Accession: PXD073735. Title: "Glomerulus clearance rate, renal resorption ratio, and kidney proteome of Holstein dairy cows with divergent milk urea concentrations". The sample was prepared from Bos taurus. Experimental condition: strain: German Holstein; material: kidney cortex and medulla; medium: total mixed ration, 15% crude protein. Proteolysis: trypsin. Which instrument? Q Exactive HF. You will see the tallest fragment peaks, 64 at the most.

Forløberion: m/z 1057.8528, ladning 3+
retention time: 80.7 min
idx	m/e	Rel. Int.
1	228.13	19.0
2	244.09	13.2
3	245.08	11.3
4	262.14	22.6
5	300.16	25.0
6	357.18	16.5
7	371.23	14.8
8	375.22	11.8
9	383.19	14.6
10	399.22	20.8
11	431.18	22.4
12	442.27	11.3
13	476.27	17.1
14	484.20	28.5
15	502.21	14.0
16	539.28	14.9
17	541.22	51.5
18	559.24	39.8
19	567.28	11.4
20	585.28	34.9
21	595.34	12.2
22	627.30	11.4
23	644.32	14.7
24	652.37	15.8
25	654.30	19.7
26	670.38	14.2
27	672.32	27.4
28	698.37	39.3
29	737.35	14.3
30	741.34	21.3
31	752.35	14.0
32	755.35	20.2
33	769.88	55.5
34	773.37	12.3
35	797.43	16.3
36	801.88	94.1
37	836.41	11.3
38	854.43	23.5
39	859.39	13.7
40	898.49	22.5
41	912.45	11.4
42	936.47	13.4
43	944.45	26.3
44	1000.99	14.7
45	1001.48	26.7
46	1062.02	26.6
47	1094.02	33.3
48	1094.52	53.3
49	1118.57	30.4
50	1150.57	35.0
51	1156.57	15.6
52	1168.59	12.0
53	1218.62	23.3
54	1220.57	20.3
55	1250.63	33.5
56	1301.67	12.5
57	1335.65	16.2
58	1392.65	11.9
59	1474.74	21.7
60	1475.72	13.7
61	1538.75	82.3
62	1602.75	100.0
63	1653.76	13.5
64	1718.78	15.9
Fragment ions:
ion	m/z
y2	262.14
y3	375.22
y4	476.27
y6	752.35
y8	936.47
y10	1220.57
y14	1602.75
y14++	801.88
y15++	859.39
y17++	944.45
y18++	1000.99
y20++	1094.02
y21++	1150.57
y23++	1250.63
b4	431.18
b5	502.21
b6	559.24
b7	672.32
b8	773.37
y10-CH4SO	1156.57
y14-CH4SO	1538.75
y14-CH4SO++	769.88
y17-CH4SO++	912.45
y20-CH4SO++	1062.02
y21-CH4SO++	1118.57
y23-CH4SO++	1218.62
b5-H2O	484.20
b6-H2O	541.22
b7-H2O	654.30
b8-H2O	755.35
b9-H2O	854.43
a7	644.32
int DAG	244.09
int ED	245.08
int IGE	300.16
int DAGI	357.18
int GITV	371.23
int GLDP	383.19
int VIGE	399.22
y18++ isotope	1001.48
y20++ isotope	1094.52
Shortlist: {"SVEDAGITVIGELGLDPGLDHM(ox)LAM(ox)ETIDK": 0.99}
Mods: oxidation on M22 and oxidation on M25
Formula: C135H223N33O50S2
Cleavages seen: 17 of 29
Protein match: Alpha-aminoadipic semialdehyde synthase, mitochondrial (AASS, A8E657)
Protein positions: 589-618
Protein's organism: Bos taurus
Measured neutral mass: 3170.537 Da